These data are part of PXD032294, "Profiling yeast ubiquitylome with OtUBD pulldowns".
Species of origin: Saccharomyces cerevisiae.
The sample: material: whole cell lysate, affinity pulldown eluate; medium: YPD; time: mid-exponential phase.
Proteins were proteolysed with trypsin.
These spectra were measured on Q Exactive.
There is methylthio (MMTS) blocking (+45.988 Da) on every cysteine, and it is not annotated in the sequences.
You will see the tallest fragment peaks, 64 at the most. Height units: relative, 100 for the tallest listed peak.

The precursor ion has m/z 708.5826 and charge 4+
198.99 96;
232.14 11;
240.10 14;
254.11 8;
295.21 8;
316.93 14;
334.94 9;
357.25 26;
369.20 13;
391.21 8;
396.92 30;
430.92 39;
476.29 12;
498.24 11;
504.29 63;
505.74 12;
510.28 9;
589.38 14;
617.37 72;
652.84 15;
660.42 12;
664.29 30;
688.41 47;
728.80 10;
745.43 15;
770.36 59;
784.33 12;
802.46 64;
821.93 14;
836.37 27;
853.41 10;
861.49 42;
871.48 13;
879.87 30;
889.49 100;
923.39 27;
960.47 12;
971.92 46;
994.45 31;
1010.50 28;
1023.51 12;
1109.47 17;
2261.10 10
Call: RFSIIAGGSPSSSQEAFDSHGNTEHGR (confident, 99%)
Mods: none | Chemical formula: C118H179N39O43 | Calculated monoisotopic mass: 2830.3019 Da | Intensity explained: 68% | Bond coverage: 18 of 26 | From protein: Vacuolar zinc transporter ZRC1 (ZRC1, P20107) | Location: 385-411 | Measured neutral mass: 2830.301 Da | Residues whose order the peaks leave open: R1-S3, S13-Q14, A16-F17, S19-H20, G21-T23, G26-R27
Marked peaks:
y2: 232.14
y3: 369.20
y4: 498.24
y7: 770.36
y9: 994.45
y10: 1109.47
y12++: 664.29
y13++: 728.80
y15++: 836.37
y16++: 879.87
y17++: 923.39
y18++: 971.92
b3: 391.21
b4: 504.29
b5: 617.37
b6: 688.41
b7: 745.43
b8: 802.46
b9: 889.49
y14-NH3++: 784.33
b9-H2O: 871.48
b17-NH3++: 853.41
a4: 476.29
a6: 660.42
a9: 861.49